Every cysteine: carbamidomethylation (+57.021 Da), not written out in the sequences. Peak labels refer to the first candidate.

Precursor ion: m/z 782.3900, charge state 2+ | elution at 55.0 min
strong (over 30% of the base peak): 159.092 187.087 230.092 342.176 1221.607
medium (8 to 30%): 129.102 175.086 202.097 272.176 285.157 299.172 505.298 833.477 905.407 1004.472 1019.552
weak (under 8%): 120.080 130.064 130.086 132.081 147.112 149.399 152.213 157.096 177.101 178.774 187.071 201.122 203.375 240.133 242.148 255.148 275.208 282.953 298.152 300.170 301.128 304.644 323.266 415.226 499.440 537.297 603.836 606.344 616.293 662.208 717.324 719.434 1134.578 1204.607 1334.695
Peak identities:
147.112 → y1 +K
275.208 → y2 +K
505.298 → y4 +TE
606.344 → y5 +T
719.434 → y6 +L
833.477 → y7 +N
1019.552 → y8 +W
1134.578 → y9 +D
1221.607 → y10 +S
1334.695 → y11 +I
230.092 → b1 +(carb)-W
129.102 → y1-H2O
130.086 → y1-NH3
202.097 → a1
201.122 → internal IS
301.128 → internal WN
159.092 → imm W
Peptide: (carb)-WISDWNLTTEKK (good)
Mods: carbamylation on the N-terminus; Calculated monoisotopic mass: 1562.7729 Da; Intensity explained: 48%; Bonds covered: 10 of 11; From protein: Eukaryotic translation initiation factor 3 subunit M (EIF3M, Q7L2H7); Position in protein: 150-161; Measured neutral mass: 1562.765 Da; Residues whose order the peaks leave open: T9-E10

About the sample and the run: Taxonomy: Homo sapiens. Sample conditions: material: lung tissue; clinical group: lung squamous cell carcinoma tumor; method: label-free LC-MS/MS, Q Exactive, basic reversed-phase fractionation; fraction: bRPLC fraction 06. Protein digestion was performed with trypsin. Dissociation method: HCD.